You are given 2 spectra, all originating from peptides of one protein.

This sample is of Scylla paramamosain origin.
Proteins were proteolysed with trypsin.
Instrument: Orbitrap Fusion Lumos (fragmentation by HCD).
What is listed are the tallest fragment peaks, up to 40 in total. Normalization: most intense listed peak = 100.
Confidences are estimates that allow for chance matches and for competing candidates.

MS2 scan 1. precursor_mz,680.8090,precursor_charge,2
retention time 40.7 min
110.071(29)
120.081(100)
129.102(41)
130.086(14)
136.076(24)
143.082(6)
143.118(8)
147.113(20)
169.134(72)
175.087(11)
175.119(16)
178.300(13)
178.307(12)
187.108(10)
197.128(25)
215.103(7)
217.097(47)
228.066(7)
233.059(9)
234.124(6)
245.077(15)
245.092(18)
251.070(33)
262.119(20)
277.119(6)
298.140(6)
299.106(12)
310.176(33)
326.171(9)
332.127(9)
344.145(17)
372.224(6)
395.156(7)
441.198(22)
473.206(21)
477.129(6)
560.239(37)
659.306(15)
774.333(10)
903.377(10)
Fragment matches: 120.08: F immonium; 169.13: internal PV-CO; 129.10: y1-H2O; 560.24: y4; 251.07: internal SM[Dioxidation]; 310.18: y2; 197.13: internal PV; 136.08: Y immonium; 441.20: internal PVED; 473.21: y3; 147.11: y1; 262.12: b2; 245.09: b2-NH3; 344.15: internal VED; 245.08: internal ED; 659.31: y5; 130.09: y1-NH3; 774.33: y6; 903.38: y7; 187.11: internal VS; 233.06: internal SM[Dioxidation]-H2O; 326.17: internal PVE; 215.10: internal DV; 234.12: a2
Rank 1: FNPVEDVSM[Dioxidation]YK - 90%

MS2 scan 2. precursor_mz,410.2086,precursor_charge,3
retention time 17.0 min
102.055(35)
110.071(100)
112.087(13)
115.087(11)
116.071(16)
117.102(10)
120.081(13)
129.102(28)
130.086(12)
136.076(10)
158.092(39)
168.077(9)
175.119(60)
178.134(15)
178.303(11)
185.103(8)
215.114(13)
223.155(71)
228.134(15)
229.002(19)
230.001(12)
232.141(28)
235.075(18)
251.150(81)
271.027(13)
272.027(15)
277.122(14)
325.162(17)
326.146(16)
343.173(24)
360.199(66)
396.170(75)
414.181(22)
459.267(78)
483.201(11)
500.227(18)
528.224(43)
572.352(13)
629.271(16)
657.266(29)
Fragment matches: 110.07: H immonium; 251.15: b2; 459.27: y4; 396.17: b3-H2O; 223.16: a2; 360.20: y3; 175.12: y1; 528.22: b4; 158.09: y1-NH3; 102.06: E immonium; 657.27: b5; 232.14: y2; 343.17: y3-NH3; 414.18: b3; 500.23: a4; 629.27: a5; 228.13: internal VQ; 277.12: internal LM[Dioxidation]; 112.09: R-NH3 immonium; 572.35: y5; 215.11: y2-NH3
Rank 1: HLM[Dioxidation]NELVQGR - 90%

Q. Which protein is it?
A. Cryptocyanin (O3P69_003807, A0AAW0UFM7).

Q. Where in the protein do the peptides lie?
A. FNPVEDVSMYK (77-87), HLMNELVQGR (95-104).

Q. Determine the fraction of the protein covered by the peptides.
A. Covered residues: 21/694 (3%).